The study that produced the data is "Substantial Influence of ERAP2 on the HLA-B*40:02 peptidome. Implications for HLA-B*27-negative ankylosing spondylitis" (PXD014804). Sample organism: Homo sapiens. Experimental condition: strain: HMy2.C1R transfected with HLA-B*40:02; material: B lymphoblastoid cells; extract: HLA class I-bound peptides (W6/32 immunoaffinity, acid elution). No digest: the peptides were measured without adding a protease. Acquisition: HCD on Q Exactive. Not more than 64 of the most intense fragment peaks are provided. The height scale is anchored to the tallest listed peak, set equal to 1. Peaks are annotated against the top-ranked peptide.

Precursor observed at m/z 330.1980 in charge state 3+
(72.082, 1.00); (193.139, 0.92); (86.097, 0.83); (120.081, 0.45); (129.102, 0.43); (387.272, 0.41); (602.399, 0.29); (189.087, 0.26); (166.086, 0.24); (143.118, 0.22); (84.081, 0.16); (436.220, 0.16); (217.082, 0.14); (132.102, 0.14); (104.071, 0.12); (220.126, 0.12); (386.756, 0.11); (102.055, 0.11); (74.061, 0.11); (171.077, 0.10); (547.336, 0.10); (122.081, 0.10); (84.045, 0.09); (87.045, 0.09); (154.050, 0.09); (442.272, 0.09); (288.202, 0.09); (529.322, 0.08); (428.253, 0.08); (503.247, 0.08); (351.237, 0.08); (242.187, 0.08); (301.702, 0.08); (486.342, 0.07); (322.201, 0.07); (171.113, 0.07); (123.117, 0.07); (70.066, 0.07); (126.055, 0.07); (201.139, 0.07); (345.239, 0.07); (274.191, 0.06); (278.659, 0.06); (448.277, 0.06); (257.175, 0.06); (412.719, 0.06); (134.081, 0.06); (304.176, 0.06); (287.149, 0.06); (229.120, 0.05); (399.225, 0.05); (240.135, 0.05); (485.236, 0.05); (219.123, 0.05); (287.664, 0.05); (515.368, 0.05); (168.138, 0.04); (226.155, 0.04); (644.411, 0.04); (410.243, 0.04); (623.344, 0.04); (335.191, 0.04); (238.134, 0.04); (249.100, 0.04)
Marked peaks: 132.10: y(1) +L, 515.37: y(4) +VRK, 602.40: y(5) +S, 301.70: y(5) 2+, 351.24: y(6) 2+ +V, 386.76: y(7) 2+ +A, 217.08: b(2) +SE, 242.19: y(2)-H2O, 442.27: y(8)-H2O 2+, 189.09: a(2), 72.08: imm. V, 84.05: imm. E-H2O, 84.08: imm. K-NH3, 86.10: imm. L/I, 102.06: imm. E
Candidate sequences:
1. SEAVSVRKL: confident, 98%
Modifications: none
Molecular formula: C42H77N13O14
Precursor error: +0.9 ppm
Explained intensity: 38%
Bond coverage: 5 of 8
Protein match: cAMP-dependent protein kinase inhibitor gamma (PKIG, Q9Y2B9)
Residues: 30-38
Observed mass: 987.572 Da